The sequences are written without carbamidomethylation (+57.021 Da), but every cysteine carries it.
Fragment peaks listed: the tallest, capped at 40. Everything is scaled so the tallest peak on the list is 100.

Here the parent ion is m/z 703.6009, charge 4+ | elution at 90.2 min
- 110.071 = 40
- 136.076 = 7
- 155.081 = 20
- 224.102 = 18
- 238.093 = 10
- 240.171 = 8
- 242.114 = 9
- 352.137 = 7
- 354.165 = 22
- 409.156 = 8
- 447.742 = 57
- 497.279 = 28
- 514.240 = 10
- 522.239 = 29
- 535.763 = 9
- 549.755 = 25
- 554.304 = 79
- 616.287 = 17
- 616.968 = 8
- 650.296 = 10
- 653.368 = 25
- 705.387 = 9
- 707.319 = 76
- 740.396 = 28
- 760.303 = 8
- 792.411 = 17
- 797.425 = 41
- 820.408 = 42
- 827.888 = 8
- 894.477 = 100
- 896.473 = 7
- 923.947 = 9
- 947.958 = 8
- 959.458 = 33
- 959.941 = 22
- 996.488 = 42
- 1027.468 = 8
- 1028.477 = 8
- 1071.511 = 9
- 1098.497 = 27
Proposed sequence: (+43.01)-GHNGLQGLPGIAGHHGDQGAPGSVGPAGPR - almost certain, 99%
Modified residues: carbamylation on the N-terminus
Formula: C118H183N43O38
Monoisotopic mass: 2810.3709 Da
Precursor error: +1.3 ppm
Matched intensity: 84%
Source protein: Collagen alpha-2(I) chain (COL1A2, P08123)
Protein positions: 1024-1053
Protein's organism: Homo sapiens
Annotation:
ion	m/z
imm(H)	110.071
internal-PG	155.081
internal-PGS-H2O	224.102
b2	238.093
internal-PGS	242.114
b3	352.137
b7 2+	354.165
b4	409.156
y10 2+	447.742
y5	497.279
b5	522.239
b11-NH3 2+	535.763
y6	554.304
b19 3+	616.287
b6	650.296
y7	653.368
b7	707.319
y8	740.396
a8	792.411
y9	797.425
b8	820.408
y10	894.477
b19 2+	923.947
y21 2+	947.958
b20 2+	959.458
y22 2+	996.488
b23-NH3 2+	1071.511

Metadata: The origin of the sample is Homo sapiens. Sample conditions: material: cultured cells; method: SILAC triplex (light, medium, heavy), Q Exactive HCD DDA; mixed cell types: embryonic stem cells, embryonic stem cell-derived MSC, bone marrow-derived MSC; extract: nuclear protein fraction; fraction: 9. Protein digestion was performed with trypsin. Fragmentation = HCD.